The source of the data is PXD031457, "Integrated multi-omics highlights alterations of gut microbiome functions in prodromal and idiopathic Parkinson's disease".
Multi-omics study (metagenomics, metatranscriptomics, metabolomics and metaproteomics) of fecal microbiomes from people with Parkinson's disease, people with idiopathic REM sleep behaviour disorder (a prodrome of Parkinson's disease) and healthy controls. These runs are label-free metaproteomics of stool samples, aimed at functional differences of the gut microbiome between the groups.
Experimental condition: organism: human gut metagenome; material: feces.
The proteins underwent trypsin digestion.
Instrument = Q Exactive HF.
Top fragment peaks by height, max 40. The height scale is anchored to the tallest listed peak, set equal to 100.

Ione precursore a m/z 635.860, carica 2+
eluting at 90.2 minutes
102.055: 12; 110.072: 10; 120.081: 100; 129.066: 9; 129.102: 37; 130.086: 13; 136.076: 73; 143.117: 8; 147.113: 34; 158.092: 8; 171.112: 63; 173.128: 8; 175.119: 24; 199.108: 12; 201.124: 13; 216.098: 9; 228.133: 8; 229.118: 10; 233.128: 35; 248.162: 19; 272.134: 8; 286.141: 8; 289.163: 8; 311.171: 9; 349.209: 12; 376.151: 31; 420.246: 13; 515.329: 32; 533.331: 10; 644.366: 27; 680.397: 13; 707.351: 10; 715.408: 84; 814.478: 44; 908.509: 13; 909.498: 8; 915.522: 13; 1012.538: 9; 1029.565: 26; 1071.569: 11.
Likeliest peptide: AGINTVAELINR (confidence 99%)
Modifications: none | Chemical formula: C54H95N17O18 | Share of listed intensity explained: 34% | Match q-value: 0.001 | Order taken from the database: A1-G2
Ions assigned: 175.12 [y1] | 289.16 [y2] | 515.33 [y4] | 644.37 [y5] | 715.41 [y6] | 814.48 [y7] | 915.52 [y8] | 1029.57 [y9] | 129.07 [b2] | 158.09 [y1-NH3] | 272.13 [y2-NH3] | 1012.54 [y9-NH3] | 102.06 [imm(E)]